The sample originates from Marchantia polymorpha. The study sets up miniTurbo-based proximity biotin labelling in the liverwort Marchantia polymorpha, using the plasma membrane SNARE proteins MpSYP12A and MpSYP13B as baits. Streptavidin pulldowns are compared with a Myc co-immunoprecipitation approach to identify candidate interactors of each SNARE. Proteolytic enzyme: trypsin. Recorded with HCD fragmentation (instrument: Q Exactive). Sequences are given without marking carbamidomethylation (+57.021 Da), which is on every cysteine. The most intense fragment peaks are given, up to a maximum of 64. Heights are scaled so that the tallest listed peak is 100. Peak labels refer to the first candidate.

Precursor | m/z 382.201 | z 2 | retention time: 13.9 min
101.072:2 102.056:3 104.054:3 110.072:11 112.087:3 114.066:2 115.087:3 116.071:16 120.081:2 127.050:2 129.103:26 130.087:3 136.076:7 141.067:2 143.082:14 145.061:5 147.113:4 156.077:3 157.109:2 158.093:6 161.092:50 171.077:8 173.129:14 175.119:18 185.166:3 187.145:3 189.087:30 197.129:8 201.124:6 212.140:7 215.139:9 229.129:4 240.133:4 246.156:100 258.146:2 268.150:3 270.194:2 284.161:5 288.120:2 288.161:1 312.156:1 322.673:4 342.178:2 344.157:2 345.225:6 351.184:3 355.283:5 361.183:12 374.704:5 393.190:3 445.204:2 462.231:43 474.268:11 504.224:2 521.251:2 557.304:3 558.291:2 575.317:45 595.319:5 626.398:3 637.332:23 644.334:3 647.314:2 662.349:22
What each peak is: y1 = 175.12 | y2 = 246.16 | y3 = 361.18 | y4 = 462.23 | y5 = 575.32 | y5++ = 288.16 | y6 = 662.35 | b2 = 189.09 | y1-H2O = 157.11 | y1-NH3 = 158.09 | y2-NH3 = 229.13 | y3-NH3 = 344.16 | y4-NH3 = 445.20 | y5-H2O = 557.30 | y5-NH3 = 558.29 | y6-H2O = 644.33 | y6-H2O++ = 322.67 | b2-H2O = 171.08 | b3-H2O = 284.16 | a2 = 161.09 | int(SL-CO) = 173.13 | int(LT-CO) = 187.15 | int(LT-H2O) = 197.13 | int(SL) = 201.12 | int(LT) = 215.14 | int(TDA) = 288.12 | Imm-R-NH3 = 112.09
Plausible peptides:
#1 TSLTDAR 0.99
Mods: none
Chemical formula: C30H54N10O13
Theoretical neutral mass: 762.3872 Da
Bond coverage: 6 of 6
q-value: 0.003
Order not fixed by the main ion series: none